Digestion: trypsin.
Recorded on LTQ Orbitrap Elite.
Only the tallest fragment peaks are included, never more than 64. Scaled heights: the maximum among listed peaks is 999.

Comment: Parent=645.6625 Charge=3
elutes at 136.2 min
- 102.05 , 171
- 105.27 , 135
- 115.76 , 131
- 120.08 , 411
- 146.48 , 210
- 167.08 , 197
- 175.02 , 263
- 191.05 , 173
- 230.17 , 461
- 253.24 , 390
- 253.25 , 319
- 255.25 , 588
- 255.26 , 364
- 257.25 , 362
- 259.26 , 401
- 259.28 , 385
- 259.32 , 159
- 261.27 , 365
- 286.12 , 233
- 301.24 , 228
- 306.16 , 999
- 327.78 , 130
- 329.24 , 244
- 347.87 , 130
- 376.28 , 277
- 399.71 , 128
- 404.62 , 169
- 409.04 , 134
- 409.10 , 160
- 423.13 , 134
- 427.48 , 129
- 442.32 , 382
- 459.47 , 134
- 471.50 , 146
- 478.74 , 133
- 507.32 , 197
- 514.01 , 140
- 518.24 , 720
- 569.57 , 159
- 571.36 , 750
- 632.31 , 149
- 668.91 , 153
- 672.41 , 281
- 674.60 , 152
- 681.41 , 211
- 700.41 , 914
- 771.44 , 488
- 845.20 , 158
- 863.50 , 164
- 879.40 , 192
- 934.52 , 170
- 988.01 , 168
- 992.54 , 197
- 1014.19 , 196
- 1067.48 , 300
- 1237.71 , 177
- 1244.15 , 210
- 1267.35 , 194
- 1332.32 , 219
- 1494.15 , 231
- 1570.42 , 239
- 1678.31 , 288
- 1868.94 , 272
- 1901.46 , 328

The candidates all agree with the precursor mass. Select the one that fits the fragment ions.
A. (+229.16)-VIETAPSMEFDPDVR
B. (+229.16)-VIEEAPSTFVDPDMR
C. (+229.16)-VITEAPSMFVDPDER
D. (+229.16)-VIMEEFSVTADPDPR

Choice B ((+229.16)-VIEEAPSTFVDPDMR).

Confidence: 99%
Interpreted peaks: y2 at 306.16 | b4 at 700.41 | b3 at 571.36 | y4 at 518.24 | b5 at 771.44 | tag ion at 230.17 | imm. F at 120.08 | b2 at 442.32 | y9 at 1067.48 | a4 at 672.41 | b1 at 329.24 | a1 at 301.24 | y7 at 879.40 | imm. E at 102.05